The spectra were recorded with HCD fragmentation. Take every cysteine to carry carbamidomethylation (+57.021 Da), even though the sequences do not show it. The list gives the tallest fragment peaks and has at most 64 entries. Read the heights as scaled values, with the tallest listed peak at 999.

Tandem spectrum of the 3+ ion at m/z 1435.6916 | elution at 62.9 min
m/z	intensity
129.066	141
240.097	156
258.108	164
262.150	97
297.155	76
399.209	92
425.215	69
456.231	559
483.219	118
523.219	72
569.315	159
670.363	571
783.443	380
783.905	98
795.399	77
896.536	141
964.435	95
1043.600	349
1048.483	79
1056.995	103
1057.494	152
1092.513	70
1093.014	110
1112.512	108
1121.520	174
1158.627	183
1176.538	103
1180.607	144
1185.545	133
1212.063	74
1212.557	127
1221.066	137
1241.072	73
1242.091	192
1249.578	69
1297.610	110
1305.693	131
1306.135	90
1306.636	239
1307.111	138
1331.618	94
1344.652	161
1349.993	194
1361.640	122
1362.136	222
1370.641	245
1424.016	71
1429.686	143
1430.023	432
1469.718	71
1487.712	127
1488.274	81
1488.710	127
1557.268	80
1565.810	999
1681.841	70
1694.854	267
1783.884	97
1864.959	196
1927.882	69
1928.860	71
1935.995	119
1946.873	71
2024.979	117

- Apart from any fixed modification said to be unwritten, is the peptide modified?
  No, none to report.

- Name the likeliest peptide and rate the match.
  {"EQPAGGAEGFHLHGVQENSPAQQAGLEPYFDFIITIGHSR": "99%"}

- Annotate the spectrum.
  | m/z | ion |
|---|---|
| 129.066 | int AG |
| 240.097 | b2-H2O |
| 258.108 | b2 |
| 262.150 | y2 |
| 297.155 | int QPA |
| 399.209 | y3 |
| 425.215 | int PAQQ |
| 456.231 | y4 |
| 483.219 | b5 |
| 523.219 | b6-NH3 |
| 569.315 | y5 |
| 670.363 | y6 |
| 783.443 | y7 |
| 896.536 | y8 |
| 964.435 | b19-H2O 2+ |
| 1043.600 | y9 |
| 1048.483 | b21-H2O 2+ |
| 1057.494 | b21 2+ |
| 1112.512 | b22-H2O 2+ |
| 1121.520 | b22 2+ |
| 1158.627 | y10 |
| 1176.538 | b12-H2O |
| 1180.607 | y21 2+ |
| 1185.545 | b23 2+ |
| 1212.063 | b24-H2O 2+ |
| 1212.557 | b24-NH3 2+ |
| 1221.066 | b24 2+ |
| 1241.072 | b25-NH3 2+ |
| 1249.578 | b25 2+ |
| 1297.610 | b26-NH3 2+ |
| 1305.693 | y11 |
| 1331.618 | b13 |
| 1349.993 | y38 3+ |
| 1361.640 | b27-H2O 2+ |
| 1362.136 | b27-NH3 2+ |
| 1370.641 | b27 2+ |
| 1429.686 | parent-H2O 3+ |
| 1430.023 | parent-NH3 3+ |
| 1487.712 | b15 |
| 1488.710 | b15 M+1 |
| 1565.810 | y13 |
| 1694.854 | y14 |
| 1864.959 | y16 |
| 1927.882 | b19-H2O |
| 1928.860 | b19-NH3 |
| 1935.995 | y17 |